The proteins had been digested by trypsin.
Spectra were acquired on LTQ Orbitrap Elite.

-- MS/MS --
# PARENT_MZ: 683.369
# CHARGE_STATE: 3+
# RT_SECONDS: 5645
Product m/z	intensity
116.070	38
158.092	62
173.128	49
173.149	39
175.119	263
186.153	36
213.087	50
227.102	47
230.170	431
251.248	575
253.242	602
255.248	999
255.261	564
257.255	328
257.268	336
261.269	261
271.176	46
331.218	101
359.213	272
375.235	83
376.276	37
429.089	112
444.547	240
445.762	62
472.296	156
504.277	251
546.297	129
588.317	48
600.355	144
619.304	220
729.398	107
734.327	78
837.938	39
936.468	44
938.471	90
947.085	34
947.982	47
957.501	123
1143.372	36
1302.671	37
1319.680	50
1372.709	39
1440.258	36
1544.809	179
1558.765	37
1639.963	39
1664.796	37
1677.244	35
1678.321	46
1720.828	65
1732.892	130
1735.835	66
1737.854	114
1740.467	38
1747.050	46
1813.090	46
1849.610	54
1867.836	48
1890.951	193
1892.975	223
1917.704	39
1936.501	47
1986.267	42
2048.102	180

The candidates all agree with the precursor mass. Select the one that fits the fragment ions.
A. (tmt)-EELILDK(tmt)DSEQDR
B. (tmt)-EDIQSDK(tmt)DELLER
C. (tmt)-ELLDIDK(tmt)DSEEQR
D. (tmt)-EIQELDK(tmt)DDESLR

Final answer: D, (tmt)-EIQELDK(tmt)DDESLR. Matched b and y ions per candidate: 2 for A, 2 for B, 3 for C and 12 for D.

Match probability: 0.99
Fragment ions: y1 = 175.119, y3 = 375.235, y4 = 504.277, y5 = 619.304, y6 = 734.327, y7^2 = 546.297, b1 = 359.213, b2 = 472.296, b3 = 600.355, b4 = 729.398, b6 = 957.501, b9 = 1544.809, y1-NH3 = 158.092, y2-NH3 = 271.176, y9-NH3 = 1302.671, a1 = 331.218, precursor = 2048.102, int DK(tmt)D = 588.317, cleaved tag = 230.170